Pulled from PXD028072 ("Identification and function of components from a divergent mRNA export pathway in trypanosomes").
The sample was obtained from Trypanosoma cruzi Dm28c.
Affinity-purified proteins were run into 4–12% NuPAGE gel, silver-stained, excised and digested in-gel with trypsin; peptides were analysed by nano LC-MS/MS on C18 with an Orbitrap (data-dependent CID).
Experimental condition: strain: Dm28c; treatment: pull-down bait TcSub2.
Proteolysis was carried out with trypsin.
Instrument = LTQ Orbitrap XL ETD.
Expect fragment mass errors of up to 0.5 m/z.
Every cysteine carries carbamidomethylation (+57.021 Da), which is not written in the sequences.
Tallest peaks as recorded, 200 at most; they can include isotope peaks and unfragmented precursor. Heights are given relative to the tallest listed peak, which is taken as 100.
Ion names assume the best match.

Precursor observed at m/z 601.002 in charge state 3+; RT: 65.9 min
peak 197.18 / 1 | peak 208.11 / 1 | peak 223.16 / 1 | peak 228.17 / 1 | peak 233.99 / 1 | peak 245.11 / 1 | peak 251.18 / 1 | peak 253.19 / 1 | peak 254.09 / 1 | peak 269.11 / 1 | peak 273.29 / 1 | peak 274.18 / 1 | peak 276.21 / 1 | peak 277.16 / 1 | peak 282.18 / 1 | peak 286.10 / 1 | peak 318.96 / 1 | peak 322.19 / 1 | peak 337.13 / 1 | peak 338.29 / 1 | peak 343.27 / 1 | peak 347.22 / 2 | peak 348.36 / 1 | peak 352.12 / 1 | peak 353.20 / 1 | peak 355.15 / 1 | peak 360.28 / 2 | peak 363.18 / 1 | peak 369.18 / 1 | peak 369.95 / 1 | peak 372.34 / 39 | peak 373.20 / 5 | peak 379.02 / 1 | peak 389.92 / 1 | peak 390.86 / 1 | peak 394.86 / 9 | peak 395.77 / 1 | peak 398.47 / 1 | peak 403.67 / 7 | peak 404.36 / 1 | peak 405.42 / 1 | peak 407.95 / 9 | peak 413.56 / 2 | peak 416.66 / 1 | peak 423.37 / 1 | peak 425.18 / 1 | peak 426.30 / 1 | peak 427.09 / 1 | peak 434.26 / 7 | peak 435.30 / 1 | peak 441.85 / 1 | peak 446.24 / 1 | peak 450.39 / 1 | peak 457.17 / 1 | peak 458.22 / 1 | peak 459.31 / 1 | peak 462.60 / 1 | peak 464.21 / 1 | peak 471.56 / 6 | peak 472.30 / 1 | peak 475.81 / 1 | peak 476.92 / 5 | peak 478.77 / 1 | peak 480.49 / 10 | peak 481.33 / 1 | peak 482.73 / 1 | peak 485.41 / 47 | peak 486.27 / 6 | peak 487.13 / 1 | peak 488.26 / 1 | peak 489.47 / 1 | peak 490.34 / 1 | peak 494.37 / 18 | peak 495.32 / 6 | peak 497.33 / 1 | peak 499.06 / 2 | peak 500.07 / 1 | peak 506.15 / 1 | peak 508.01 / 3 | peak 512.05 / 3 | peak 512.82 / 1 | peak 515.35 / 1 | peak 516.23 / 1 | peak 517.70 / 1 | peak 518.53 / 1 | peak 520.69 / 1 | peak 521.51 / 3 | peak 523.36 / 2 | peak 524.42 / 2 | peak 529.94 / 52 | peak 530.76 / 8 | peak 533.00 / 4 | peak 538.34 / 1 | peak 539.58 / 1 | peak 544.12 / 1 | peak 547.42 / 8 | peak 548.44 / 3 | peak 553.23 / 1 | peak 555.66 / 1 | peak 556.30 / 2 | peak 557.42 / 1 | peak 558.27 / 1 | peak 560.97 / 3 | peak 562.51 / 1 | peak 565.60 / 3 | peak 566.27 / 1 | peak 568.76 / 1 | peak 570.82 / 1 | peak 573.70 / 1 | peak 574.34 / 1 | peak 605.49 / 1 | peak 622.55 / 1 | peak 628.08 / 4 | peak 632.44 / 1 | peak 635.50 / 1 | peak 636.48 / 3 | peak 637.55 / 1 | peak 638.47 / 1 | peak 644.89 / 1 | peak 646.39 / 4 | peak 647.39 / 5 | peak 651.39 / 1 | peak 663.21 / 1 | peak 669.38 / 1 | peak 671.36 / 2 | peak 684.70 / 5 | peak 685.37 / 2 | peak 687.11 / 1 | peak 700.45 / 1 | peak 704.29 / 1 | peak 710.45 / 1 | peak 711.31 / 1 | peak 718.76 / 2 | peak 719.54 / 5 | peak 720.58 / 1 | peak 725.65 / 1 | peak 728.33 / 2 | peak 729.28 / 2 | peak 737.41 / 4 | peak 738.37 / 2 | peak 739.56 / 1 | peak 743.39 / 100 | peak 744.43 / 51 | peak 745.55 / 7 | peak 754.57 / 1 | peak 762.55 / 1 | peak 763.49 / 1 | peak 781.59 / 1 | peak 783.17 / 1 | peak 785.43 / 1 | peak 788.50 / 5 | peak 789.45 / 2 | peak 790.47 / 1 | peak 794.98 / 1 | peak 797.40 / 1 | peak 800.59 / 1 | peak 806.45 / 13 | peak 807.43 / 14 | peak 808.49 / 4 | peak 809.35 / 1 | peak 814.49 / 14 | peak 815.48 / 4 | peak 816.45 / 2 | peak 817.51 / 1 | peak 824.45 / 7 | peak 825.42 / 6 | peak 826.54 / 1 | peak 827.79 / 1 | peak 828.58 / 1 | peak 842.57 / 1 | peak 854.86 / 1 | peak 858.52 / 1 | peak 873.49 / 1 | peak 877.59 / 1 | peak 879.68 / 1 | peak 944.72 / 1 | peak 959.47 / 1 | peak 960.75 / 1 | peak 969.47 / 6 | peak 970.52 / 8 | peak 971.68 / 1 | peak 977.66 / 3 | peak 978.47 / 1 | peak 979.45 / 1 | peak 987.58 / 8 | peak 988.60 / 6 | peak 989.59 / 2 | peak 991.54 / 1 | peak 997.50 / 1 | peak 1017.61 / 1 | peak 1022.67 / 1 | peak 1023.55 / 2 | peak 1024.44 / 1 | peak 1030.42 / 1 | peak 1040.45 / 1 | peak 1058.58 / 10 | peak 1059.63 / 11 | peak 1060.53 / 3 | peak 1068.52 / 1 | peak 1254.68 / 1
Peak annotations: 434.26 y_4; 547.42 y_5; 646.39 y_6; 743.39 y_7; 372.34 y_7^2; 814.49 y_8; 407.95 y_8^2; 977.66 y_9; 533.00 y_10^2; 636.48 b_5; 737.41 b_6; 824.45 b_7; 987.58 b_8; 494.37 b_8^2; 1058.58 b_9; 529.94 b_9^2; 628.08 b_11^2; 480.49 y_9-H2O^2; 806.45 b_7-H2O; 807.43 b_7-NH3; 485.41 b_8-H2O^2; 435.30 y_4 isotope; 548.44 y_5 isotope; 637.55 b_5 isotope; 738.37 b_6 isotope; 744.43 y_7 isotope; 808.49 b_7-NH3 isotope; 815.48 y_8 isotope; 978.47 y_9 isotope; 988.60 b_8 isotope
Possible sequences:
#1 (+26.02)-IHFVLTSYAPVISAEK, 65%
#2 none of these, 35%
Precursor neutral mass: 1799.984 Da